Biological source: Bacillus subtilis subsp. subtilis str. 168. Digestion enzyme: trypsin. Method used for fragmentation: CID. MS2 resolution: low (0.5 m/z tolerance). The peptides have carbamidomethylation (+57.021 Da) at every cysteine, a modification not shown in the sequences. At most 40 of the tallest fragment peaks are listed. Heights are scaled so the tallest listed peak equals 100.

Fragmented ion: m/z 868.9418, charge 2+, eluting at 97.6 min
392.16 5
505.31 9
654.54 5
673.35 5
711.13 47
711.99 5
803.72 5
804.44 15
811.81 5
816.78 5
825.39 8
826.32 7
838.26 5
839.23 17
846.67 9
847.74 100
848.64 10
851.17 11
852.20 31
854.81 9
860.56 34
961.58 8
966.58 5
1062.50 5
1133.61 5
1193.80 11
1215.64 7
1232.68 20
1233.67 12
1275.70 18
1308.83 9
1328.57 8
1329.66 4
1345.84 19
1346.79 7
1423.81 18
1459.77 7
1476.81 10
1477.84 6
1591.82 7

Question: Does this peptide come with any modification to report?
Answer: Yes, it is modified: carbamylation on the N-terminus.

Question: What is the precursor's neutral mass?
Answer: M = (m/z − 1.00728) × 2 = 1735.869 Da.

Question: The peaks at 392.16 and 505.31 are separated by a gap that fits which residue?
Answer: The gap is 113.15, which matches leucine or isoleucine (L/I), residue mass 113.08.

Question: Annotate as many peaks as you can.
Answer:
y3: 392.16
y4: 505.31
y10: 1193.80
y11++: 654.54
y12++: 711.13
b8: 961.58
b9: 1062.50
b10: 1133.61
b11: 1232.68
b12: 1345.84
b12++: 673.35
b13: 1476.81
b11-NH3: 1215.64
b13-NH3: 1459.77
b11 13C: 1233.67
b12 13C: 1346.79
b13 13C: 1477.84

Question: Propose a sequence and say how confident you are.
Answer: (carb)-ASDINNFRTAVLMNK
How sure: 85%

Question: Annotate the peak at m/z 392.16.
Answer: Assignment for m/z 392.16: y3, i.e. the last 3 residues (MNK), charge 1+.

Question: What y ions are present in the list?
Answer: y3, y4, y10, y11 and y12.

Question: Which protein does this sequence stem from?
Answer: Uncharacterized protein YtoQ (ytoQ, O34305), residues 63 to 77.

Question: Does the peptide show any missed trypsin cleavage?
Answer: Number missed: 1, directly after R8.